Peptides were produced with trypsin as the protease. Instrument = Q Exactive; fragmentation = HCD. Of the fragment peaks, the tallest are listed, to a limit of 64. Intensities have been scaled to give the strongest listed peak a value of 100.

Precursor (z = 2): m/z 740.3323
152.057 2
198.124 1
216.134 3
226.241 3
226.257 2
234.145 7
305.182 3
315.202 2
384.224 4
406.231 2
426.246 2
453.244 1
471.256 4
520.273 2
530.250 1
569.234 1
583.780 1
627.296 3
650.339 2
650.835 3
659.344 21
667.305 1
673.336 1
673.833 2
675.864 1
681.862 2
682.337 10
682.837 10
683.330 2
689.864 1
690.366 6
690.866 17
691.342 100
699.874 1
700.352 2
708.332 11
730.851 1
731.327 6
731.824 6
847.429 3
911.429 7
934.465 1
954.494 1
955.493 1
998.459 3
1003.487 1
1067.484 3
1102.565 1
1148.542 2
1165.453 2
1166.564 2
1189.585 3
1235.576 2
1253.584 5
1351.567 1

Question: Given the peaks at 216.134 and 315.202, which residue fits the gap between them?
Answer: The interval measures 99.068 and matches valine (V), residue mass 99.068.

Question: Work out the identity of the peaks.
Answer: 234.145 (y2+ +SK), 305.182 (y3+ +A), 406.231 (y4+ +T), 520.273 (y5+ +N), 667.305 (y6+ +M[+15.9949]), 911.429 (y8+ +PF), 998.459 (y9+ +S), 1165.453 (y10+ +S[+79.9663]), 1351.567 (y12+ +SV), 216.134 (b2+ +KS), 315.202 (b3+ +V), 569.234 (b5+ +S[+79.9663]S), 847.429 (y8-CH4SO+), 934.465 (y9-CH4SO+), 1067.484 (y10-H3PO4+), 583.780 (y11-H3PO4++), 1253.584 (y12-H3PO4+), 627.296 (y12-H3PO4++), 198.124 (b2-H2O+), 384.224 (b4-H3PO4+), 471.256 (b5-H3PO4+), 1148.542 (b11-H3PO4+), 1235.576 (b12-H3PO4+), 691.342 (precursor-H3PO4++), 708.332 (precursor-CH4SO++), 731.327 (precursor-H2O++), 731.824 (precursor-NH3++)

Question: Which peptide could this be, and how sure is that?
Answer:
  KSVS[+79.9663]SPFM[+15.9949]NTASK (prob. 90%)
  KSVSS[+79.9663]PFM[+15.9949]NTASK (prob. 10%)
The doubt is over which residue is modified.

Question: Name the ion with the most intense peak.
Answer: m/z 691.342: precursor-H3PO4++, the whole peptide after loss of phosphoric acid.

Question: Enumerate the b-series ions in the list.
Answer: b2, b3 and b5.

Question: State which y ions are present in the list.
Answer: y2, y3, y4, y5, y6, y8, y9, y10 and y12.